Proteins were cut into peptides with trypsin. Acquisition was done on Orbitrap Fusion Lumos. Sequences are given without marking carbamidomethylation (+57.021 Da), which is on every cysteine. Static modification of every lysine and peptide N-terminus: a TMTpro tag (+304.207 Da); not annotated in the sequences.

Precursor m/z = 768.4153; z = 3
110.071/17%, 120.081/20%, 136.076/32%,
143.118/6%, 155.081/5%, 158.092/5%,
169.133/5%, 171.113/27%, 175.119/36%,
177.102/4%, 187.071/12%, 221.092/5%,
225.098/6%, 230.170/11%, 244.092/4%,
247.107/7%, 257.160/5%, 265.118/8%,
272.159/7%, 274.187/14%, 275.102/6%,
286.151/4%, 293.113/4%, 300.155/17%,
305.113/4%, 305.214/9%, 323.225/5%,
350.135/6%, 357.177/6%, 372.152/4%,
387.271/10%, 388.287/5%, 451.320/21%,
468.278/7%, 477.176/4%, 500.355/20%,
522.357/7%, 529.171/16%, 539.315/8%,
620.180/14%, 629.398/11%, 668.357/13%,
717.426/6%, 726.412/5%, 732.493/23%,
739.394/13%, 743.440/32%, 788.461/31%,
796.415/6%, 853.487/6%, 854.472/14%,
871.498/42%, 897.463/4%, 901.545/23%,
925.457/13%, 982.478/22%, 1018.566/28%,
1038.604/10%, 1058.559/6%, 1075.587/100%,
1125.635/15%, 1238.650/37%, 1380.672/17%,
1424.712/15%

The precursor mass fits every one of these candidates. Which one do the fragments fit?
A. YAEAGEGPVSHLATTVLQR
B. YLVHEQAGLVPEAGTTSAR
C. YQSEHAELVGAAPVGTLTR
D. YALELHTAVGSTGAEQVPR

YAEAGEGPVSHLATTVLQR, labeled A. Matched b and y ions by option: 13 for A, 2 for B, 4 for C and 3 for D.

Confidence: 99%
Peak labels:
175.119: y1
136.076: imm(Y)
788.461: y7
901.545: y8
982.478: b7
110.071: imm(H)
1125.635: y10
925.457: b6
739.394: b4
668.357: b3
1038.604: y9
305.214: tag ion
539.315: b2
468.278: b1
796.415: b5
717.426: y6
158.092: y1-17
286.151: y2-17
244.092: internal GEG
897.463: a6